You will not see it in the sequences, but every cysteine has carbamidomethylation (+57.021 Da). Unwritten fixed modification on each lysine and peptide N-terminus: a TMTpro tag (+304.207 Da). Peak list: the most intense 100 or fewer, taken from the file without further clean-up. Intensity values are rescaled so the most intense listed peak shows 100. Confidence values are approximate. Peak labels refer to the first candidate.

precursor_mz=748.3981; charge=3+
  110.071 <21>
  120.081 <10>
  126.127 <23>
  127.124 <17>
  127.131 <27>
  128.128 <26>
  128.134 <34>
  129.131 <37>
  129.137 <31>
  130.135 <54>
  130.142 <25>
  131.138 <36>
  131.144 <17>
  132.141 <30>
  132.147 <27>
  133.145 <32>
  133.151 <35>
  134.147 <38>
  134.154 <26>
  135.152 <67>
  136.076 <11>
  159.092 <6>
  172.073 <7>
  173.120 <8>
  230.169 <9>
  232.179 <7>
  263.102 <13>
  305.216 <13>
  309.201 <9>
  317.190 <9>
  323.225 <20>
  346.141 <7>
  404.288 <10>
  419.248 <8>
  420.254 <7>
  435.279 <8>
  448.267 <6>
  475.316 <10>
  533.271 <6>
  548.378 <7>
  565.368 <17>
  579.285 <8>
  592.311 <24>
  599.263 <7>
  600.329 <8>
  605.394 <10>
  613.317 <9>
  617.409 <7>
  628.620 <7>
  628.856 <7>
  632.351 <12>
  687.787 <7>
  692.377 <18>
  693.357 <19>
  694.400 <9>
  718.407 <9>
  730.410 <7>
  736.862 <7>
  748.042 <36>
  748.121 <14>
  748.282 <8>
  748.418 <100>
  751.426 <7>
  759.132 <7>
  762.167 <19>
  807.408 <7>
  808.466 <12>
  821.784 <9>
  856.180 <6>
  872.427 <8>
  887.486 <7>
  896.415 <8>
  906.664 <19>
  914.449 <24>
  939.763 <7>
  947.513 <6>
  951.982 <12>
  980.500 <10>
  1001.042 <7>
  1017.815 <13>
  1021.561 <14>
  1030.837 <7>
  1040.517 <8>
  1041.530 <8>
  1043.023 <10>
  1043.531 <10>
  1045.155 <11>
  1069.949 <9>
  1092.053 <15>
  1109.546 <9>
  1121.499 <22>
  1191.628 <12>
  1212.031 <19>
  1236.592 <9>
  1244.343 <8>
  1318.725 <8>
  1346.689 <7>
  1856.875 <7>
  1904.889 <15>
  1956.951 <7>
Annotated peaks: 120.081 F immonium, 126.127 reporter ion, 127.124 reporter ion, 127.131 reporter ion, 128.128 reporter ion, 128.134 reporter ion, 129.131 reporter ion, 129.137 reporter ion, 130.135 reporter ion, 130.142 reporter ion, 131.138 reporter ion, 131.144 reporter ion, 132.141 reporter ion, 132.147 reporter ion, 133.145 reporter ion, 133.151 reporter ion, 134.147 reporter ion, 134.154 reporter ion, 135.152 reporter ion, 305.216 cleaved tag, 404.288 b1, 475.316 b2, 565.368 y2, 632.351 y8++, 694.400 y3, 718.407 b4, 980.500 b6, 1021.561 y6, 1109.546 b7
Peptide: VAENFDEIVNNENK [good, 85%]
PTMs: only the fixed ones | Formula: C85[13C]14H157N21[15N]4O33 | Theoretical neutral mass: 2242.1727 Da | Mass error: -0.1 ppm | Explained intensity: 46% | Cleavages seen: 8 of 13 | Source protein: Protein disulfide-isomerase A3 (PDIA3, P30101) | Measured neutral mass: 2242.172 Da | Termini: one end was not made by the enzyme | Order not shown by the fragments: E3-N4, F5-D6, V9-N11, N13-K14

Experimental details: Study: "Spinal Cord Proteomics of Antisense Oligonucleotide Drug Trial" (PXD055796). Material from Homo sapiens was analysed. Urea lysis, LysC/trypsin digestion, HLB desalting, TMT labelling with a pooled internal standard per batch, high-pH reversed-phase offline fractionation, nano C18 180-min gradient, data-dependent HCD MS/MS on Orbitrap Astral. Sample conditions: run type: fraction series; material: spinal cord tissue; extract: high-pH reversed-phase peptide fraction; fraction: 60. The sample was digested using trypsin. For these measurements the instrument was Orbitrap Astral and fragmentation was done by HCD.